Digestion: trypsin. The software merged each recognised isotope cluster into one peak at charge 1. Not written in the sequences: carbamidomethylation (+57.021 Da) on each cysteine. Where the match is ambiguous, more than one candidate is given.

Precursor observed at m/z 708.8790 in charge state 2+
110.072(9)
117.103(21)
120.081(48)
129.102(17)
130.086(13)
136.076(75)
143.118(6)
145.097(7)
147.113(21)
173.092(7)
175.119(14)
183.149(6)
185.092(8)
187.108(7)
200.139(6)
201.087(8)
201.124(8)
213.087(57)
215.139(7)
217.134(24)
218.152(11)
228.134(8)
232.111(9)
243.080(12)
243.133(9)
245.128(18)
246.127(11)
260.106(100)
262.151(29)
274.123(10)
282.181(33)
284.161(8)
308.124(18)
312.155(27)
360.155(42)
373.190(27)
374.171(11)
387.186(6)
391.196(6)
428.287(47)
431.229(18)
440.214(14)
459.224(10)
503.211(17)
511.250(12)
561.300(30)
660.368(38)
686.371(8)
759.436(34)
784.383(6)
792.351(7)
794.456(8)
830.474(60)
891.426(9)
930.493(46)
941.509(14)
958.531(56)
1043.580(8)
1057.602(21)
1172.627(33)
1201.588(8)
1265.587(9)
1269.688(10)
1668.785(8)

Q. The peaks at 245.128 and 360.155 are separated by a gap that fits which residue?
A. Taking the difference yields 115.027, in agreement with aspartate (D), residue mass 115.027.

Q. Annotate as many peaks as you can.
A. 120.081 -> imm(F); 175.119 -> y1; 185.092 -> PD-CO internal; 200.139 -> VQ-CO internal; 213.087 -> PD internal; 215.139 -> LE-CO internal; 217.134 -> a2; 228.134 -> VQ internal; 243.133 -> LE internal; 245.128 -> b2; 262.151 -> y2; 312.155 -> PDV internal; 360.155 -> b3; 374.171 -> y3-NH3; 387.186 -> GLES internal; 391.196 -> y3; 431.229 -> a4; 440.214 -> PDVQ internal; 459.224 -> b4; 511.250 -> PDVQA internal; 561.300 -> y5; 660.368 -> y6; 759.436 -> y7; 830.474 -> y8; 941.509 -> y9-NH3; 958.531 -> y9; 1057.602 -> y10; 1172.627 -> y11; 1269.688 -> y12

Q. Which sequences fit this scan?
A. {"FPDVQAVVGLESR": 0.99}